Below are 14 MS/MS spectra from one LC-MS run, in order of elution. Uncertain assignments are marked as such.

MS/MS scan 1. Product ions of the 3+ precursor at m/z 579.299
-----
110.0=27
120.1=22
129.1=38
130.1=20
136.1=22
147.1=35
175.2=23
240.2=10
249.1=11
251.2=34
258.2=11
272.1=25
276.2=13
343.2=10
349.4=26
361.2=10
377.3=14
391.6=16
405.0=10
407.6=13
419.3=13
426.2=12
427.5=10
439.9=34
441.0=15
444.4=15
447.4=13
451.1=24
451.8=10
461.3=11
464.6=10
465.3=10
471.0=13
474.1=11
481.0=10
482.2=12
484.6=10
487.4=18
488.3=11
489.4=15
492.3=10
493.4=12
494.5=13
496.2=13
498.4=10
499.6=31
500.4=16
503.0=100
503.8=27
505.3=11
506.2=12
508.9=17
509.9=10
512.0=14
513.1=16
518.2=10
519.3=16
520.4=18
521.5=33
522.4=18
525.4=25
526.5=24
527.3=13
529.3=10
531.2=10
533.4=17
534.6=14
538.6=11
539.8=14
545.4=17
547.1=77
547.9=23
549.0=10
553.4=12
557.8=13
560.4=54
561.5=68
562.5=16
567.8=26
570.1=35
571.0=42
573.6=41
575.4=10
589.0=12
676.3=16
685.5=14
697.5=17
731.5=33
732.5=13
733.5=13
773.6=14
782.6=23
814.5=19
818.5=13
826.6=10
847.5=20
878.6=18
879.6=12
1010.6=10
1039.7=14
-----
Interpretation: RPASPLSSNEHGAASVR
Reliability: moderate
Ions assigned: {"560.4": "y6", "573.6": "precursor-H2O+++", "129.1": "a1", "521.5": "b16+++", "110.0": "Imm-H", "175.2": "y1", "520.4": "b10++", "697.5": "y7", "1039.7": "b10", "471.0": "y9++", "557.8": "y11++", "589.0": "b11++", "361.2": "y3", "492.3": "b5-NH3", "826.6": "y8"}

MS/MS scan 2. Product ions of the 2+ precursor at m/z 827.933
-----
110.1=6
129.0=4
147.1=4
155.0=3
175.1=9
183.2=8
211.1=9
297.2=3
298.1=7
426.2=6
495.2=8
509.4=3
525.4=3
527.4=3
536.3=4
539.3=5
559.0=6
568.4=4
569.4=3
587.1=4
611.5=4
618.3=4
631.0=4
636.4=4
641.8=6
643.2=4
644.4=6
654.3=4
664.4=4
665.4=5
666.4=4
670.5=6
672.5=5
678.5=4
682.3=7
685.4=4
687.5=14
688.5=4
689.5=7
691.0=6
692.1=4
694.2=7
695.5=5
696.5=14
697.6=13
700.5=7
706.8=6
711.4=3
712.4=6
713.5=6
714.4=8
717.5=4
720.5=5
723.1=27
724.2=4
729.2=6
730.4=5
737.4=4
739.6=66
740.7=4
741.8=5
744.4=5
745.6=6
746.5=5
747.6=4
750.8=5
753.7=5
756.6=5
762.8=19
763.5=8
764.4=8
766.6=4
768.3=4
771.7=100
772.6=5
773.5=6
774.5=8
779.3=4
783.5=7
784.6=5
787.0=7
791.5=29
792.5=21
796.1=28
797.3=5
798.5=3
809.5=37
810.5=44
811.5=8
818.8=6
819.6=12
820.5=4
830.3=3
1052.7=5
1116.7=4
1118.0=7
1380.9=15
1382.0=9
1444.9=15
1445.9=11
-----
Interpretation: IPPSGSPM[Oxidation]GKPQSSLR
Reliability: weak
Ions assigned: {"771.7": "y15++", "723.1": "y14++", "1444.9": "y14", "687.5": "y6", "1445.9": "y14 13C", "211.1": "b2", "175.1": "y1", "183.2": "a2", "783.5": "b8", "539.3": "b6", "618.3": "b7-H2O", "1116.7": "y10", "688.5": "y6 13C", "636.4": "b7"}

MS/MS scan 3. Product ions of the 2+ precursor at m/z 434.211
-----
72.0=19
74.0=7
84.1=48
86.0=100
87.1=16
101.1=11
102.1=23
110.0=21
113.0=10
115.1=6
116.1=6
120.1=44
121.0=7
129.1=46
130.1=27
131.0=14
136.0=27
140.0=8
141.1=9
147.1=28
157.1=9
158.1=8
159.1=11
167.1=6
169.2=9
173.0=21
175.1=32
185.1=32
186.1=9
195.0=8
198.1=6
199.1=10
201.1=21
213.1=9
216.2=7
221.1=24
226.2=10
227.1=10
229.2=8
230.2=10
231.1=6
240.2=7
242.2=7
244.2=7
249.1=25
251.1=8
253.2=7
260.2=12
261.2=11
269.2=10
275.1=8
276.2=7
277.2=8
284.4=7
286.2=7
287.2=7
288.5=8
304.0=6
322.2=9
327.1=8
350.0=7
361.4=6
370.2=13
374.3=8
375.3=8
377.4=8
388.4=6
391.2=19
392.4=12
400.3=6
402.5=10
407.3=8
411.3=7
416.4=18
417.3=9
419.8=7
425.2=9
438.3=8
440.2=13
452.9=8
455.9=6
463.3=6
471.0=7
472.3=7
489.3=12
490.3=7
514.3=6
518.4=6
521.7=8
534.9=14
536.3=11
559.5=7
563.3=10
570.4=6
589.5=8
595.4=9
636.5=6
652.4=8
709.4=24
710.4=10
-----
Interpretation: unassigned

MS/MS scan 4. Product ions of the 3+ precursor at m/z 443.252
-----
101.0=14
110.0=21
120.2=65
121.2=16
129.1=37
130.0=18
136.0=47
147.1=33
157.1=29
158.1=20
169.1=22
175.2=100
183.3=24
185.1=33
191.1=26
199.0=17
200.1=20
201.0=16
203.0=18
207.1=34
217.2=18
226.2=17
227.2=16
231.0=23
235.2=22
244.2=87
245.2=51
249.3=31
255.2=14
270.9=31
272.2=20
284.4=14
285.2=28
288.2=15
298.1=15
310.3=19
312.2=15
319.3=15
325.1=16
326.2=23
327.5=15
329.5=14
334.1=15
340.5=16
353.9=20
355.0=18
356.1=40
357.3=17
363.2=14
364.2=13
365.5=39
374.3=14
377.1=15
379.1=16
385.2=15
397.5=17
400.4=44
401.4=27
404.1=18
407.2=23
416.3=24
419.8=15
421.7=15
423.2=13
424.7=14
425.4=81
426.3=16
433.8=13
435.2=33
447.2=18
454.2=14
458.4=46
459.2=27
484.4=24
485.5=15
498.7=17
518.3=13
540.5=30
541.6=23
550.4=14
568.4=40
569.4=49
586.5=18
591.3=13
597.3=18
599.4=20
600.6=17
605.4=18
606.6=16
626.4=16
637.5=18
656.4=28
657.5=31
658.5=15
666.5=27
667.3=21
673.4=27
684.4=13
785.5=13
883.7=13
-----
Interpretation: no reliable match

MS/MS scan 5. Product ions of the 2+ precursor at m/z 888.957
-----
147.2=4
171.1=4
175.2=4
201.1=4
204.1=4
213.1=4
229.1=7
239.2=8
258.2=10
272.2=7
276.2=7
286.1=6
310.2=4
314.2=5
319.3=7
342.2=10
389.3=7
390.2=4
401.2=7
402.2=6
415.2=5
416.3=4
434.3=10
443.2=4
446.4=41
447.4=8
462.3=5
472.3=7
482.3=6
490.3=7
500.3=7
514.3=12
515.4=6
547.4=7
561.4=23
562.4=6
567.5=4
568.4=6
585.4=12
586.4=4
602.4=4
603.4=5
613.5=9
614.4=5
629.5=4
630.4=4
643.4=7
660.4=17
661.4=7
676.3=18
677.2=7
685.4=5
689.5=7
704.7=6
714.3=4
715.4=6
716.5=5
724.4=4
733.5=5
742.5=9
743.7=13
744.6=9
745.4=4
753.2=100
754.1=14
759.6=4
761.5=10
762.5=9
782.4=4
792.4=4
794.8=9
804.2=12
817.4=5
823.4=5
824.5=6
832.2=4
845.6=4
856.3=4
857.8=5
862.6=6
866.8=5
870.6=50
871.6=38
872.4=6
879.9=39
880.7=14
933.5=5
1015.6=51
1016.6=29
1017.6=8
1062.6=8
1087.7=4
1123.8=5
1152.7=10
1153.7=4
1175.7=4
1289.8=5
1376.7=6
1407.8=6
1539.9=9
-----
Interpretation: unassigned

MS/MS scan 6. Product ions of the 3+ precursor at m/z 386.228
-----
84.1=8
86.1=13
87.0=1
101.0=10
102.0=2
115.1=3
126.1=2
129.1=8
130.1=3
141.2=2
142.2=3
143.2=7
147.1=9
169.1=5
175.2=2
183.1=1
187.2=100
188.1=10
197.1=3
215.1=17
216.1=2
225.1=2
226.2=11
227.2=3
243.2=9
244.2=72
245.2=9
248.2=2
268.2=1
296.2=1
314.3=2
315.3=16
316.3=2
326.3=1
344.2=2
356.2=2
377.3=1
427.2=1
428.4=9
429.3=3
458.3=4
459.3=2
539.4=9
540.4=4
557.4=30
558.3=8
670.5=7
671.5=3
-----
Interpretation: no reliable match

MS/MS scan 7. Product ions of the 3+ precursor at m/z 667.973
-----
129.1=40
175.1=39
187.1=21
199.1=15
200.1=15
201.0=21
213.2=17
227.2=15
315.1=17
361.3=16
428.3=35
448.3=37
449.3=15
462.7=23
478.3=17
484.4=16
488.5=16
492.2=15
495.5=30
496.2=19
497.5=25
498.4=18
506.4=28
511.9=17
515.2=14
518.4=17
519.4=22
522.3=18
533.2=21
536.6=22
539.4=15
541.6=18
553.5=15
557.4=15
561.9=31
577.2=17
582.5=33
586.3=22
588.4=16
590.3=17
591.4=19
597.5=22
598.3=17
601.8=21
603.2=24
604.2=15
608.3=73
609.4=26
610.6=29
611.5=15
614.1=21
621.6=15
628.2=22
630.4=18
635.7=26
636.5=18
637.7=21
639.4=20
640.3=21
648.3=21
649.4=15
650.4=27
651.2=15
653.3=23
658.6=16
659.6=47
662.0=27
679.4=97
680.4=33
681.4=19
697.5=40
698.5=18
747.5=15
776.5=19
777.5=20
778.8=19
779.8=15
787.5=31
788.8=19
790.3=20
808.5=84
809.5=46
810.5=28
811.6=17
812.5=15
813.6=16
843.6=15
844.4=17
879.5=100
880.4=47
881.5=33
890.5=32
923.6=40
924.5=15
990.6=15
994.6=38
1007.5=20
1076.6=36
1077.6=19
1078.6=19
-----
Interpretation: none found

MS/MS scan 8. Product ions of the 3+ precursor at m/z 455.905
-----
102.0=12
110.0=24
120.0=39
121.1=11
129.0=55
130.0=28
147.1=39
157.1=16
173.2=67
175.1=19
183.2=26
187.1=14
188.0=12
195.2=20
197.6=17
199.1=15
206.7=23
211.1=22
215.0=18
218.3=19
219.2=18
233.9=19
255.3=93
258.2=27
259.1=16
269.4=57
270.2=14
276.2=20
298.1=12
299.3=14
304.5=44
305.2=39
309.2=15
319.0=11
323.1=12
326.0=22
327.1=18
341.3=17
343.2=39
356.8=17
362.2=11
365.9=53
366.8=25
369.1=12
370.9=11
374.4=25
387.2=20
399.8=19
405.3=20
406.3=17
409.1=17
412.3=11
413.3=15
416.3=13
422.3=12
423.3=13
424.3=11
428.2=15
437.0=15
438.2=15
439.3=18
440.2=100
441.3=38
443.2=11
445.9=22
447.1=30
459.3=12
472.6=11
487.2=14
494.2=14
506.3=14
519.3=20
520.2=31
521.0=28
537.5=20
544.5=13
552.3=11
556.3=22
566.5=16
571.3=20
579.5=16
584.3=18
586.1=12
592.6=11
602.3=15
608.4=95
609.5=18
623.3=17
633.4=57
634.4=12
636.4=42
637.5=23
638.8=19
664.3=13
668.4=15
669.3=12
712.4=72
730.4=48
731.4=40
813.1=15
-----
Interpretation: ADRPPVPLDEEK
Reliability: very strong
Calculated mass: 1364.6936 Da | Explained intensity: 30%
Ions assigned: {"440.2": "b4", "269.4": "b5++", "633.4": "y5", "129.0": "y1-H2O", "365.9": "y6++", "730.4": "y6", "636.4": "b6", "343.2": "b3", "147.1": "y1", "441.3": "b4 13C", "520.2": "y4", "258.2": "y2-H2O", "637.5": "b6 13C", "405.3": "y3", "387.2": "y3-H2O", "276.2": "y2", "519.3": "b5-H2O", "187.1": "b2", "423.3": "b4-NH3", "634.4": "y5 13C"}

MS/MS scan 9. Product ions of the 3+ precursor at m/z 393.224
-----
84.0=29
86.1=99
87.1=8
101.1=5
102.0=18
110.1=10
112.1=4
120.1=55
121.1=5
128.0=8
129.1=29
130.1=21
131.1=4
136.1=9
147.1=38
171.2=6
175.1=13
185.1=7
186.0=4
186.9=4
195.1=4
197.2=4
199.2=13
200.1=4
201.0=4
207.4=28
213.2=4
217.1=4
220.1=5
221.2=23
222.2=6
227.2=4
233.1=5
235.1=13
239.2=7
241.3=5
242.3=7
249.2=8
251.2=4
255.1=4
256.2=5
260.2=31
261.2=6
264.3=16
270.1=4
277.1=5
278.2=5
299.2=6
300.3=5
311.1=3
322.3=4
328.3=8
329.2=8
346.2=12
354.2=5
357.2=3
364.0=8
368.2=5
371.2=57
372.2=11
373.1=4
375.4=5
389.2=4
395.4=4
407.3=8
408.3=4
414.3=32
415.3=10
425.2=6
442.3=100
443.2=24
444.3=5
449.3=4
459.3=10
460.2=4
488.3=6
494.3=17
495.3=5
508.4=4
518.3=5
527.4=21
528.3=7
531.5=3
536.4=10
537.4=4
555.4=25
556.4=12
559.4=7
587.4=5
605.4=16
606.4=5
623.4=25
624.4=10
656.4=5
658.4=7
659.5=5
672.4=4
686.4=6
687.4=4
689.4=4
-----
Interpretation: VRDAIESFLK
Reliability: strong
Calculated mass: 1176.6503 Da | Explained intensity: 47%
Ions assigned: {"442.3": "b4", "86.1": "Imm-L/I", "371.2": "b3", "120.1": "Imm-F", "147.1": "y1", "414.3": "a4", "260.2": "y2", "555.4": "b5", "623.4": "y5", "443.2": "b4 13C", "494.3": "y4", "556.4": "b5 13C", "372.2": "b3 13C", "624.4": "y5 13C", "407.3": "y3", "256.2": "b2", "495.3": "y4 13C"}

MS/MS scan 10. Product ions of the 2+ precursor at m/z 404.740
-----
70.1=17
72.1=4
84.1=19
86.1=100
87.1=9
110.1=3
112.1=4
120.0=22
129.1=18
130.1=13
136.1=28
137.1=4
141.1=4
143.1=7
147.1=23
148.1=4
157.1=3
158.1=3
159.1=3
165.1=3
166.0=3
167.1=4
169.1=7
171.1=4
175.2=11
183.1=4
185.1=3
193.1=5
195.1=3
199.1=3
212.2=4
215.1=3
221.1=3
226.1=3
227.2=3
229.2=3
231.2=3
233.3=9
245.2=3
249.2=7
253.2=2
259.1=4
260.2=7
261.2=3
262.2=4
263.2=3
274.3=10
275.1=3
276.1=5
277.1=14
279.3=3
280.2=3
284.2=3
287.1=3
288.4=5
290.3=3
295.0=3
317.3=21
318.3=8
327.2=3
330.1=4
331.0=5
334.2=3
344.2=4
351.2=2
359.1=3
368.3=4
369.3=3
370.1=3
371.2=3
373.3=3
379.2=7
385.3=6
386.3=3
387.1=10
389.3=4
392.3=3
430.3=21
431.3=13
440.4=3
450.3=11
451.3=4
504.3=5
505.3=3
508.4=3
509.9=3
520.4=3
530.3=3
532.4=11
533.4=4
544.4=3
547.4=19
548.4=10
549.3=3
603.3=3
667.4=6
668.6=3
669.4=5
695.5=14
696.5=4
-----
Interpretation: unidentified

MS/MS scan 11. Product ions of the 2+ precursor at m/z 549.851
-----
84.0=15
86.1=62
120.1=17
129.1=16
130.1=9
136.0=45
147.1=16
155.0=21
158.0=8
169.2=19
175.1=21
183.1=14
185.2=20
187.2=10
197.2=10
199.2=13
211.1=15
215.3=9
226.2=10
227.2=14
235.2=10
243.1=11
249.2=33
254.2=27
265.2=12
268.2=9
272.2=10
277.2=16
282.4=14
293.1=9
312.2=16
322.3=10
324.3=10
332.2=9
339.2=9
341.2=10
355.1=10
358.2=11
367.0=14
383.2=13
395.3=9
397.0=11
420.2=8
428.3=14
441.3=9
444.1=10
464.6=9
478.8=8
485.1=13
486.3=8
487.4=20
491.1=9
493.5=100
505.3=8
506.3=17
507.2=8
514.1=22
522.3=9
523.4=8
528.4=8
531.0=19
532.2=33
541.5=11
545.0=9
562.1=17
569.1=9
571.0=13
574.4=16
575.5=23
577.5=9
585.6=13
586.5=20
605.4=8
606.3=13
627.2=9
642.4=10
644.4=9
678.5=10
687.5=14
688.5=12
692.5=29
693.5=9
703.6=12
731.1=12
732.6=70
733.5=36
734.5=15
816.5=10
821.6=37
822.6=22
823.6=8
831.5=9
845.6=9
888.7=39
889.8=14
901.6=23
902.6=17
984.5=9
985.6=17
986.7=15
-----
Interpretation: IPGVPIIYVK
Reliability: strong
Calculated mass: 1097.6849 Da | Explained intensity: 26%
Ions assigned: {"493.5": "y9++", "732.6": "y6", "136.0": "Imm-Y", "888.7": "y8", "733.5": "y6 13C", "985.6": "y9", "129.1": "y1-H2O", "147.1": "y1", "211.1": "b2", "889.8": "y8 13C", "183.1": "a2", "339.2": "a4", "268.2": "b3", "522.3": "y4", "831.5": "y7"}

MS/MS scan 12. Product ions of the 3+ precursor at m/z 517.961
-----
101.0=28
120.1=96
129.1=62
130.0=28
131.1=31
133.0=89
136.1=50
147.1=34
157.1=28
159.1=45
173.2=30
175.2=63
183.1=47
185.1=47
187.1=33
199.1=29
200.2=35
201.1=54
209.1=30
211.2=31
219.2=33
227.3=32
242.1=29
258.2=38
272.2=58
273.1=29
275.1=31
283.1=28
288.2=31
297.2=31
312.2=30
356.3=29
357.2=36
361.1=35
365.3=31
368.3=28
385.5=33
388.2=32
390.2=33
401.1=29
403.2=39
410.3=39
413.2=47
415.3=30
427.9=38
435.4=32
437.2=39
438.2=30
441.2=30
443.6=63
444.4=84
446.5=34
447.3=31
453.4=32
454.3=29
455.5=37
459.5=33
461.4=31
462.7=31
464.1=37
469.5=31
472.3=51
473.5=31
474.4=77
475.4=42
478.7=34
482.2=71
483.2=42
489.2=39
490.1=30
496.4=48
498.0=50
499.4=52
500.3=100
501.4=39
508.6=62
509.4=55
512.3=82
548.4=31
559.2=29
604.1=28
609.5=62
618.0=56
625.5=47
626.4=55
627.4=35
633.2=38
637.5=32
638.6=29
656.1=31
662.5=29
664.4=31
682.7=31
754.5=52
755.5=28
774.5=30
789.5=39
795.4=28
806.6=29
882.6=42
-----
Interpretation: unknown

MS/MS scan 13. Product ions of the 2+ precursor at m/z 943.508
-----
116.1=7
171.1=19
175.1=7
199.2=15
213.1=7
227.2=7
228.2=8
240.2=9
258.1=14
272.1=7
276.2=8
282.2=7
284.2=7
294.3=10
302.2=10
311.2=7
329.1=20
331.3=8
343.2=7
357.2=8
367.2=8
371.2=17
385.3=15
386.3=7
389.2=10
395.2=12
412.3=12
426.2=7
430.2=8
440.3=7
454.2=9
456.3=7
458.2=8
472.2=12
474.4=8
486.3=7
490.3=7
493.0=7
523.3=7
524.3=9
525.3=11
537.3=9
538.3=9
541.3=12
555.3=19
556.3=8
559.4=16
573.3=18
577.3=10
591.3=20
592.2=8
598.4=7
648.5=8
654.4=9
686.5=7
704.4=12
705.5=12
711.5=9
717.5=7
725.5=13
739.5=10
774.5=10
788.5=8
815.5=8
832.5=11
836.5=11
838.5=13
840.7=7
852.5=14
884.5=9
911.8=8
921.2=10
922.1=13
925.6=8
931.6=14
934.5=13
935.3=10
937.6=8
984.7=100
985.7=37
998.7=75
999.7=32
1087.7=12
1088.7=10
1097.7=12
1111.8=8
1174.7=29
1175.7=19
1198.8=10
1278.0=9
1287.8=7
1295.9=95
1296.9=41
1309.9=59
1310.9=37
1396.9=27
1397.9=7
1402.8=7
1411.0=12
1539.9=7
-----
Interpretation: no peptide assigned

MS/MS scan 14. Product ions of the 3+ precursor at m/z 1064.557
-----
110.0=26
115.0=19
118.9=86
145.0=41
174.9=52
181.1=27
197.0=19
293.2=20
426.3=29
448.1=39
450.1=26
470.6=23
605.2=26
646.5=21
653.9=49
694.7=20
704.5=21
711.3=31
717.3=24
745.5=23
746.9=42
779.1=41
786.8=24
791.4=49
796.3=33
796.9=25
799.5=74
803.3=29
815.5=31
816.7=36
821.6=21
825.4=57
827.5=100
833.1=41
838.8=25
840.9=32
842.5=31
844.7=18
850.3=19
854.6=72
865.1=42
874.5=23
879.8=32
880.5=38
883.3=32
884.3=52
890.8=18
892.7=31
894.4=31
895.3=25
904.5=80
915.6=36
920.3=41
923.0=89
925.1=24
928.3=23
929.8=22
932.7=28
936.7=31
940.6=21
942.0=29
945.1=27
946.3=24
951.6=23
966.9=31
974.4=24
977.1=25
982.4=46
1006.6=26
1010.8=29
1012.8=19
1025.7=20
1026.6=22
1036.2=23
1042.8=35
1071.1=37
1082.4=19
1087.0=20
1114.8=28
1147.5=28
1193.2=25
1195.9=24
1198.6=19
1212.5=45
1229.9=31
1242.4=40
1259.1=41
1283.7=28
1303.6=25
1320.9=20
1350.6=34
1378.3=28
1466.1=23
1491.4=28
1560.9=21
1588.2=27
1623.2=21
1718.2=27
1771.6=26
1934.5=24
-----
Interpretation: no reliable match

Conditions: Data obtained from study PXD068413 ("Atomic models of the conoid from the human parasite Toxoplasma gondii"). Sample: Toxoplasma gondii. The digest was prepared with trypsin. The measurements were made on Orbitrap Eclipse. Fragments were measured at unit resolution, so match them within 0.5 m/z.